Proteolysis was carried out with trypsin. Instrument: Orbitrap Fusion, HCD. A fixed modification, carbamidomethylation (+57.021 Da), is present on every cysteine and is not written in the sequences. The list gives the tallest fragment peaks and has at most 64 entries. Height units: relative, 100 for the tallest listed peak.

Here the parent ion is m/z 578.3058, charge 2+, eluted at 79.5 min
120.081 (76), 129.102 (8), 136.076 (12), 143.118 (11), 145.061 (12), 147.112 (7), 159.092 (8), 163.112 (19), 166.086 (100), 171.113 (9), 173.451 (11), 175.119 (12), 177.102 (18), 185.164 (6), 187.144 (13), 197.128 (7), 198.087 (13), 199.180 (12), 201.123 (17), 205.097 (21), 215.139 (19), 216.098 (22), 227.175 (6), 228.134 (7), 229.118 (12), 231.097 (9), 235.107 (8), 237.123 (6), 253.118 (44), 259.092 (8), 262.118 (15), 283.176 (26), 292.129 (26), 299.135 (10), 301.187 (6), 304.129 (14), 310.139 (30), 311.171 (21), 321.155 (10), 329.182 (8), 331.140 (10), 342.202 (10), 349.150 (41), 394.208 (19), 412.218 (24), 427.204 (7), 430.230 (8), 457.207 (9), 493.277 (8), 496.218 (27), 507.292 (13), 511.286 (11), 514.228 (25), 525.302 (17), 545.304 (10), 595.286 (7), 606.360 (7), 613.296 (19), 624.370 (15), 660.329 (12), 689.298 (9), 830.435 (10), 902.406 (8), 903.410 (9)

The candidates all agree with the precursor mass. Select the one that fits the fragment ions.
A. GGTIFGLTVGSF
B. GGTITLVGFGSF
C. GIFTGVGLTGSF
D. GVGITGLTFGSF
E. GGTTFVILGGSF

B, peptide GGTITLVGFGSF. Number of matched b and y ions: 5 for A, 9 for B, 4 for C, 4 for D and 4 for E.

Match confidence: very high
Ions assigned: Imm-F (120.081) | GS internal (145.061) | y1 (166.086) | GF-CO internal (177.102) | TI-CO internal (187.144) | TI-H2O internal (197.128) | b3-H2O (198.087) | GF internal (205.097) | TI internal (215.139) | b3 (216.098) | y2-H2O (235.107) | y2 (253.118) | GFG internal (262.118) | y3-H2O (292.129) | a4 (301.187) | y3 (310.139) | b4-H2O (311.171) | b4 (329.182) | GFGS internal (349.150) | b5-H2O (412.218) | b5 (430.230) | y4 (457.207) | y5-H2O (496.218) | y5 (514.228) | b6-H2O (525.302) | y6-H2O (595.286) | y6 (613.296) | b7-H2O (624.370)